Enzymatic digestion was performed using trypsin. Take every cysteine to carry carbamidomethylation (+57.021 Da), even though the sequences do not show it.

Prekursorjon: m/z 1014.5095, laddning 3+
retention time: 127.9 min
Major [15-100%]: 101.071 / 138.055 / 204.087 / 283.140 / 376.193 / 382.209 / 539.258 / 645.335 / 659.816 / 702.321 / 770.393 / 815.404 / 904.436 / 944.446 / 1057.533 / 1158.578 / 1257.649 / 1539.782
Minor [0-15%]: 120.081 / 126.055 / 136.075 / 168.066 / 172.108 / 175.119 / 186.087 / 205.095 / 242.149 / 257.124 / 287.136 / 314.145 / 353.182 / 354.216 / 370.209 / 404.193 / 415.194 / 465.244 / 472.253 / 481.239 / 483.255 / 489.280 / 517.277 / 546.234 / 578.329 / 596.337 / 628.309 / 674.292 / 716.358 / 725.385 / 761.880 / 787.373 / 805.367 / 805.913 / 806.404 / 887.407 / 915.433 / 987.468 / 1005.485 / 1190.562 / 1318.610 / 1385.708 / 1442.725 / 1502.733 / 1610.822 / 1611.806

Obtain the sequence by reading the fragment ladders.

At charge 3+, a precursor m/z of 1014.5095 gives a neutral mass of 3040.507 Da.

y series | from C-terminus | start H2O + H+ (19.018):
y1 175.119: +156.101 = R
y? 376.193: +201.074 = perhaps N + S (order unknown)
y? 539.258: +163.065 = Y
y? 702.321: +163.063 = Y
y? 815.404: +113.083 = L/I
y? 944.446: +129.042 = E
y? 1057.533: +113.087 = L/I
y? 1158.578: +101.045 = T
y? 1257.649: +99.071 = V
y? 1385.708: +128.059 = Q
y? 1442.725: +57.017 = G
y? 1539.782: +97.057 = P
y? 1610.822: +71.040 = A
The gap from the last y ion to the whole peptide (MH+) is 1430.69, which corresponds to a gap (residues unknown)

b series, read from the N-terminus, starting from a proton (1.007):
b2 205.095: +204.088 = perhaps F + G (order unknown)
b4 404.193: +199.098 = perhaps A + Q (order unknown)
b5 517.277: +113.084 = L/I
b6 645.335: +128.058 = Q
b7 805.367: +160.032 = C(+57.02)
b8 904.436: +99.069 = V
b9 1005.485: +101.049 = T
b11 1190.562: +185.077 = perhaps A + N, or G + Q (order unknown)
b12 1318.610: +128.048 = Q
b14 1502.733: +184.123 = perhaps A + L/I (order unknown)

Given the precursor mass, the b ion at 1318.610 and the y ion at 1610.822 break bonds that are 113.09 apart: L/I

These steps get as far as {204.088}{199.098}LQCVT{185.077}QLAPGQVTLELYY{201.074}R, leaving the gaps open. L is written for L/I.

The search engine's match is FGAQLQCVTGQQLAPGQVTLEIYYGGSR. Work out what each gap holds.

FG weighs 204.090, for the gap of 204.088.
AQ weighs 199.096, for the gap of 199.098.
GQ weighs 185.080, for the gap of 185.077.
GGS weighs 201.075, for the gap of 201.074.
The whole peptide comes to 3040.508 Da, against 3040.507 measured.

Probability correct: 99%
Annotation: 101.071 is imm. Q | 120.081 is imm. F | 136.075 is imm. Y | 175.119 is y1 | 186.087 is internal GQ | 205.095 is b2 | 242.149 is internal QL | 257.124 is internal QQ | 283.140 is internal PGQ | 287.136 is internal TGQ | 314.145 is internal GQQ | 370.209 is internal QLQ | 376.193 is y4 | 382.209 is internal PGQV | 404.193 is b4 | 415.194 is internal TGQQ | 483.255 is internal PGQVT | 489.280 is a5 | 517.277 is b5 | 539.258 is y5 | 596.337 is internal PGQVTL | 628.309 is b6-NH3 | 645.335 is b6 | 702.321 is y6 | 761.880 is y14-NH3^2 | 770.393 is y14^2 | 805.367 is b7 | 805.913 is y15^2 | 815.404 is y7 | 887.407 is b8-NH3 | 904.436 is b8 | 944.446 is y8 | 987.468 is b9-H2O | 1005.485 is b9 | 1057.533 is y9 | 1158.578 is y10 | 1190.562 is b11 | 1257.649 is y11 | 1318.610 is b12 | 1385.708 is y12 | 1442.725 is y13 | 1502.733 is b14 | 1539.782 is y14 | 1610.822 is y15